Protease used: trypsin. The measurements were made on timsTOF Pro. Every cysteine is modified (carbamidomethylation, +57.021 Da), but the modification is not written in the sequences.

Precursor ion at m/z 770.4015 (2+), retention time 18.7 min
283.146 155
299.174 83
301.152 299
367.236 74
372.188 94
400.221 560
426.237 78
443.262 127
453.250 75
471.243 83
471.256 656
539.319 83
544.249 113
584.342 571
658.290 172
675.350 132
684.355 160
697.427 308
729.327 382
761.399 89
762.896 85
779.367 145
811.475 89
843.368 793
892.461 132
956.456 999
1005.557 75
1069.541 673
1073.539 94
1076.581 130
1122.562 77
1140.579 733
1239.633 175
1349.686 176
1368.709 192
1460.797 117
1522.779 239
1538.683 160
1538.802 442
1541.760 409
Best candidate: ATQVAILNANYM(+15.99)SK (99%)
Chemical formula: C66H110N18O22S; Intensity explained: 78%; Bonds covered: 9 of 13; Precursor neutral mass: 1538.788 Da; Order taken from the database: A1-T2, Y11-K14
Fragment matches:
y4 544.249
y5 658.290
y6 729.327
y7 843.368
y8 956.456
y9 1069.541
y10 1140.579
y11 1239.633
y12²⁺ 684.355
b3 301.152
b4 400.221
b5 471.256
b6 584.342
b7 697.427
b8 811.475
y7-CH4SO 779.367
y8-CH4SO 892.461
y10-CH4SO 1076.581
y10-H2O 1122.562
y12-H2O 1349.686
y12-H2O²⁺ 675.350
b3-H2O 283.146
b5-H2O 453.250
a5 443.262
precursor-H2O²⁺ 761.399
int. QVA 299.174